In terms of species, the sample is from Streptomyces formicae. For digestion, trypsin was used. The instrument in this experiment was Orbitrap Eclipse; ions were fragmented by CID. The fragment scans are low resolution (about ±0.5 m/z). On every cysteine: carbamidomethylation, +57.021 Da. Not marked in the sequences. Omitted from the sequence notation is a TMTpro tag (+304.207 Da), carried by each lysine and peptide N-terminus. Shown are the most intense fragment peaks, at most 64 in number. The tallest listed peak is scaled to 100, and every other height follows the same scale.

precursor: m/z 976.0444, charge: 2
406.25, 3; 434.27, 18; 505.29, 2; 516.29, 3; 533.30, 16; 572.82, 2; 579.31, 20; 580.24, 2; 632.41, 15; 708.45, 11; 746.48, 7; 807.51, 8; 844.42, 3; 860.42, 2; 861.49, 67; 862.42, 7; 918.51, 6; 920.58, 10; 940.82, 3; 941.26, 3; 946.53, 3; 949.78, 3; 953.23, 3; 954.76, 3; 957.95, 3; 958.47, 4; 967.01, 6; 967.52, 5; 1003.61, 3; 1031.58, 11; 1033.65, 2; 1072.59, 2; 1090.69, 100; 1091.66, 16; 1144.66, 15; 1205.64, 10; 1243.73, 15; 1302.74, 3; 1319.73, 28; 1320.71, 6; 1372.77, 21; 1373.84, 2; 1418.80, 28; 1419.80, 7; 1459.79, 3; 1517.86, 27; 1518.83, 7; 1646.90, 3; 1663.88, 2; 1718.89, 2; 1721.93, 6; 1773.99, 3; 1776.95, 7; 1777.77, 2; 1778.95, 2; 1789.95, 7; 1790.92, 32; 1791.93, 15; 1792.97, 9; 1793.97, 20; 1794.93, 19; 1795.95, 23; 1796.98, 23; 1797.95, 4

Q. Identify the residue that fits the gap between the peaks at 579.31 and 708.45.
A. A gap of 129.14 fits glutamate (E), residue mass 129.04.

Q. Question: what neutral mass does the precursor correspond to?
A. 1950.074 Da, obtained as 2 × (m/z − 1.00728).

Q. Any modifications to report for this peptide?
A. None to report.

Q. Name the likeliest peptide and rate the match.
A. {"EVVNDGLLVESGFLR": 0.99}

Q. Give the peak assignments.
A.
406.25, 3 [a1]; 434.27, 18 [b1]; 505.29, 2 [a2]; 516.29, 3 [?]; 533.30, 16 [b2]; 572.82, 2 [?]; 579.31, 20 [y5]; 580.24, 2 [y5 M+1]; 632.41, 15 [b3]; 708.45, 11 [y6]; 746.48, 7 [b4]; 807.51, 8 [y7]; 844.42, 3 [b5-NH3]; 860.42, 2 [?]; 861.49, 67 [b5]; 862.42, 7 [b5 M+1]; 918.51, 6 [b6]; 920.58, 10 [y8]; 940.82, 3 [?]; 941.26, 3 [?]; 946.53, 3 [?]; 949.78, 3 [?]; 953.23, 3 [?]; 954.76, 3 [?]; 957.95, 3 [?]; 958.47, 4 [?]; 967.01, 6 [?]; 967.52, 5 [?]; 1003.61, 3 [a7]; 1031.58, 11 [b7]; 1033.65, 2 [y9]; 1072.59, 2 [y10-H2O]; 1090.69, 100 [y10]; 1091.66, 16 [y10 M+1]; 1144.66, 15 [b8]; 1205.64, 10 [y11]; 1243.73, 15 [b9]; 1302.74, 3 [y12-NH3]; 1319.73, 28 [y12]; 1320.71, 6 [y12 M+1]; 1372.77, 21 [b10]; 1373.84, 2 [b10 M+1]; 1418.80, 28 [y13]; 1419.80, 7 [y13 M+1]; 1459.79, 3 [b11]; 1517.86, 27 [y14]; 1518.83, 7 [y14 M+1]; 1646.90, 3 [b13-NH3]; 1663.88, 2 [b13]; 1718.89, 2 [?]; 1721.93, 6 [?]; 1773.99, 3 [?]; 1776.95, 7 [b14]; 1777.77, 2 [b14 M+1]; 1778.95, 2 [?]; 1789.95, 7 [?]; 1790.92, 32 [?]; 1791.93, 15 [?]; 1792.97, 9 [?]; 1793.97, 20 [?]; 1794.93, 19 [?]; 1795.95, 23 [?]; 1796.98, 23 [?]; 1797.95, 4 [?]

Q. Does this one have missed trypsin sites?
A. Zero.

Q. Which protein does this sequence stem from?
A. asparagine synthase (glutamine-hydrolyzing) (KY5_0162c, A0A291Q0G2), residues 583 to 597.

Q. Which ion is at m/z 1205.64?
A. Ion y11 is the peak at m/z 1205.64: the last 11 residues (DGLLVESGFLR), charge 1+.